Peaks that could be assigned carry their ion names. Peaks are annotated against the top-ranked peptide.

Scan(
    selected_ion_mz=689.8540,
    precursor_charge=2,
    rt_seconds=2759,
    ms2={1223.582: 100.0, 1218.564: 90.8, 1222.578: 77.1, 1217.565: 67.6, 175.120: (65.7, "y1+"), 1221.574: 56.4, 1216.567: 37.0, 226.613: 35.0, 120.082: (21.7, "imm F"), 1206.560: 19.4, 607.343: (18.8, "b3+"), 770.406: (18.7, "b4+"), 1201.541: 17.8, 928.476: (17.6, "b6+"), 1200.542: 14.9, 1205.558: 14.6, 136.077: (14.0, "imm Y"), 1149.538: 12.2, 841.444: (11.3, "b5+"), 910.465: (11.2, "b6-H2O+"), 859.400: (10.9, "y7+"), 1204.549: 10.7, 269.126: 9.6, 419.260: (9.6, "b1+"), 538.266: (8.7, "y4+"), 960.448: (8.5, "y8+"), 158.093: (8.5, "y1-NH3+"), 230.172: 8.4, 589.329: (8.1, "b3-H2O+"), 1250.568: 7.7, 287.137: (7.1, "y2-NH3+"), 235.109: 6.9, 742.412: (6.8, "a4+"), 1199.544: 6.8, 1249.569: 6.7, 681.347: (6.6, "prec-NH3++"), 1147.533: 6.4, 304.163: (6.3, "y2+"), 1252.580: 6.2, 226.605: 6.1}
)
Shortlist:
1) (tmtpro)-NTSYASFER, probability 0.99
PTMs: a TMTpro tag on the N-terminus
Elemental formula: C54[13C]7H92N14[15N]2O20
Calculated monoisotopic mass: 1377.6849 Da
Error: +6.2 ppm
Share of listed intensity explained: 30%
Backbone bonds with an ion: 8 of 8
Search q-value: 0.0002
Protein: Death-associated protein kinase 3 (Dapk3, O54784)
Residues: 311-319
Organism: Mus musculus
Stretches of unproven order: none

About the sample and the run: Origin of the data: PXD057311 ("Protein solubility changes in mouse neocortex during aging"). The sample comes from Mus musculus. Conditions of this sample: run type: fraction series; material: neocortex; fraction: basic pH fraction 54. The digestion used trypsin. Spectra were acquired by HCD fragmentation; the instrument was Orbitrap Exploris 480.